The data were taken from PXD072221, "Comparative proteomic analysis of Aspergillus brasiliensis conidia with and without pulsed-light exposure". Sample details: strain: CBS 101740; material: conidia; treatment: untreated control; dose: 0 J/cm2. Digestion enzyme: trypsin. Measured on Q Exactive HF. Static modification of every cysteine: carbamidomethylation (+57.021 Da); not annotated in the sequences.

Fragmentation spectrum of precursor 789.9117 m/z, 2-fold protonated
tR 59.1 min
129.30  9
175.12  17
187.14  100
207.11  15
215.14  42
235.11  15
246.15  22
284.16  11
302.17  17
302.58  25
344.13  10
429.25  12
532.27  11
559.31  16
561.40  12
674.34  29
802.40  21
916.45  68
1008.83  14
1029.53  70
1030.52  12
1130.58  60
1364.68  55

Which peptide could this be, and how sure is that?
#1 TLSFTLNQDEAIAR (0.99)

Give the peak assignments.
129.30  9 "unassigned"
175.12  17 "y_1"
187.14  100 "a_2"
207.11  15 "SF-CO internal"
215.14  42 "b_2"
235.11  15 "SF internal"
246.15  22 "y_2"
284.16  11 "b_3-H2O"
302.17  17 "b_3"
302.58  25 "unassigned"
344.13  10 "unassigned"
429.25  12 "unassigned"
532.27  11 "b_5-H2O"
559.31  16 "y_5"
561.40  12 "unassigned"
674.34  29 "y_6"
802.40  21 "y_7"
916.45  68 "y_8"
1008.83  14 "unassigned"
1029.53  70 "y_9"
1030.52  12 "unassigned"
1130.58  60 "y_10"
1364.68  55 "y_12"

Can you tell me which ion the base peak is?
Peak at m/z 187.14, assigned a_2: the first 2 residues (TL), charge 1+, minus CO.

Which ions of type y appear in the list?
y1, y2, y5, y6, y7, y8, y9, y10 and y12.

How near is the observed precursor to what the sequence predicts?
theoretical_mz=789.9097; error=+2.5 ppm.